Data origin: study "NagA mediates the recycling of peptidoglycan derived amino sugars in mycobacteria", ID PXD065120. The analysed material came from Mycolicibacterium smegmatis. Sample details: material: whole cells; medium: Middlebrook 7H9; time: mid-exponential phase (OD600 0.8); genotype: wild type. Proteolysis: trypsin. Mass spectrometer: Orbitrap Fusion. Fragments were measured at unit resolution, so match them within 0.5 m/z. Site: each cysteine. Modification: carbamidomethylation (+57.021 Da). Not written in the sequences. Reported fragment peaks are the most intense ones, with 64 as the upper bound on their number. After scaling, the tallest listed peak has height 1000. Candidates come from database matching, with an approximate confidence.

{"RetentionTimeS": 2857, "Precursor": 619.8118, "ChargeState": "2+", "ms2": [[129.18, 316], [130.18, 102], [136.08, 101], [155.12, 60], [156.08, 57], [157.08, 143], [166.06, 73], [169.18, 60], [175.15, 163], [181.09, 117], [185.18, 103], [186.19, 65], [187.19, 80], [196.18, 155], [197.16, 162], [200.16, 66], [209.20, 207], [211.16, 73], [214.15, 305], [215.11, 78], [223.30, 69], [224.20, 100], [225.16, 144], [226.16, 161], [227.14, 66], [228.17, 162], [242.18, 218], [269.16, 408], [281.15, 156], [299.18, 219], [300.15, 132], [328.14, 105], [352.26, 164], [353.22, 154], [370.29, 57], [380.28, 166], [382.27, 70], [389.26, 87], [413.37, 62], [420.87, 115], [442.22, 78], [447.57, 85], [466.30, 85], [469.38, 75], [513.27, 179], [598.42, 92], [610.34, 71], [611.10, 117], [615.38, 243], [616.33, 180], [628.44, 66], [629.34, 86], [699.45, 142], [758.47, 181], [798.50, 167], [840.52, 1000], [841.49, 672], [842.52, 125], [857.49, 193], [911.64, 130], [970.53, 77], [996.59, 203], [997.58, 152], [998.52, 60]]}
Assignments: 269.16 (y2) | 209.20 (b2) | 857.49 (b8) | 758.47 (b7) | 611.10 (parent-H2O++) | 181.09 (a2) | 136.08 (immonium Y) | 629.34 (b6) | 466.30 (b5) | 970.53 (b9) | 610.34 (y5) | 382.27 (y3)
Putative IDs:
1. HAEGAYEVIHL (99%)
Molecular formula: C56H83N15O17
Mass error: -0.1 ppm
Share of listed intensity explained: 18%
Backbone bonds with an ion: 6 of 10
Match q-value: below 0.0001
Neutral mass: 1237.609 Da
Order not fixed by the main ion series: H1-A2, E3-A5, H10-L11